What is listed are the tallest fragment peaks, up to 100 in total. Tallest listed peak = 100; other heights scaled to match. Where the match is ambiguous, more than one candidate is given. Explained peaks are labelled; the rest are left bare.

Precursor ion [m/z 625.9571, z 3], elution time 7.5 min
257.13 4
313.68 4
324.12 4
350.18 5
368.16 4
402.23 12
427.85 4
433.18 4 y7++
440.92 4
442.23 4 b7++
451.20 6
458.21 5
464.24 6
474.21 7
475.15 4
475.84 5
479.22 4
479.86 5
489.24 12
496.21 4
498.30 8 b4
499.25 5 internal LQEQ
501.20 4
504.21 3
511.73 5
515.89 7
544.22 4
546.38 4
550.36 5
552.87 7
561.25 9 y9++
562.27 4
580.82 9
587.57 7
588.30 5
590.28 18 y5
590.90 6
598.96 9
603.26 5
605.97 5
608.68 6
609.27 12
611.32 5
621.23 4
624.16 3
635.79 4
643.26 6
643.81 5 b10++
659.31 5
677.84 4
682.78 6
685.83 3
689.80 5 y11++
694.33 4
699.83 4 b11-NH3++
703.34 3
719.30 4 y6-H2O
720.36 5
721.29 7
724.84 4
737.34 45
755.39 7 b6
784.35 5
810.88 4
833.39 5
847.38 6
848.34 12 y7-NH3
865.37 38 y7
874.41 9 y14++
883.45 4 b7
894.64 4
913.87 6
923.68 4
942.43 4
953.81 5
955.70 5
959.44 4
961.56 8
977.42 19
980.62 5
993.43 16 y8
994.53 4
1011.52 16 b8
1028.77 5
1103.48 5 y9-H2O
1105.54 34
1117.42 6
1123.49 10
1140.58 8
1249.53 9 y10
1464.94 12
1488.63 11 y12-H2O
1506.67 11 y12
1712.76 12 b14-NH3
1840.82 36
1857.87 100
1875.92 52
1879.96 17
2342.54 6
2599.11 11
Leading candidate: QKLQEQQQQM[+15.9949]EAQDK 90%
PTMs: oxidation on M10
Chemical formula: C75H126N24O30S
Precursor error: -15.9 ppm
Cleavages seen: 8 of 14
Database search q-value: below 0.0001
Source protein: Guanylate-binding protein 6 (GBP6, Q6ZN66)
Location: 507-521
Measured neutral mass: 1874.849 Da
Order not fixed by the main ion series: K2-L3, Q9-M10, E11-K15

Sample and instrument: Organism of origin: Homo sapiens. Biopsies lysed in HEN buffer with NBF-Cl; persulfidated proteins enriched (dimedone-based switch) or total proteome after methanol/chloroform precipitation; trypsin digestion, HLB desalting; nanoLC C18 gradient, timsTOF Pro 2 PASEF DDA; PEAKS Online. Cleaved with trypsin. For these measurements the instrument was timsTOF Pro 2.